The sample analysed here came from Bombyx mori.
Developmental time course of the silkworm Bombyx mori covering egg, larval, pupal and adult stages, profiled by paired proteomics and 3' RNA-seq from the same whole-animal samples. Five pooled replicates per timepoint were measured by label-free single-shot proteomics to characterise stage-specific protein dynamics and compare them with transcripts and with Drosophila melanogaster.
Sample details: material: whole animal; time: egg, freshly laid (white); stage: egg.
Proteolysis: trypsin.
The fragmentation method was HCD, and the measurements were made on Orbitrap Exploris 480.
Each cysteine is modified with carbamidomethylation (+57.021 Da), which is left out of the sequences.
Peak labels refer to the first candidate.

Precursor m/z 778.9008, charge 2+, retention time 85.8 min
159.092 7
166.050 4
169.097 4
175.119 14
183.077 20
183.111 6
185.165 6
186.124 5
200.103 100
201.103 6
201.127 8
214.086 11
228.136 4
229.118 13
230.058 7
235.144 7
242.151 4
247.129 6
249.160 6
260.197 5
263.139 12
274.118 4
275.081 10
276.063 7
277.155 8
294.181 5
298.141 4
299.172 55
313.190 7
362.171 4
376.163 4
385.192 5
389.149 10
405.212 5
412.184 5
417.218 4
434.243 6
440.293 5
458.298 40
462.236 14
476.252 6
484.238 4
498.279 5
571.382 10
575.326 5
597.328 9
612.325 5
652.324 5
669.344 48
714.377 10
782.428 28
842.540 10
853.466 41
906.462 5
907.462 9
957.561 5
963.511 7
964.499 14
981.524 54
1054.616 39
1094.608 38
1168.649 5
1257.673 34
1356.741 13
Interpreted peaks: 260.20 = y2 | 458.30 = y4 | 571.38 = y5 | 842.54 = y8 | 957.56 = y9 | 1054.62 = y10 | 1168.65 = y11 | 229.12 = b2 | 389.15 = b3 | 440.29 = y4-H2O | 201.13 = a2
Proposed sequence: IDCNPDGTILPTIK
Assignment confidence: 0.99
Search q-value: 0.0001 | Observed mass: 1555.787 Da | Order not fixed by the main ion series: I1-D2, G7-I9, P11-T12, I13-K14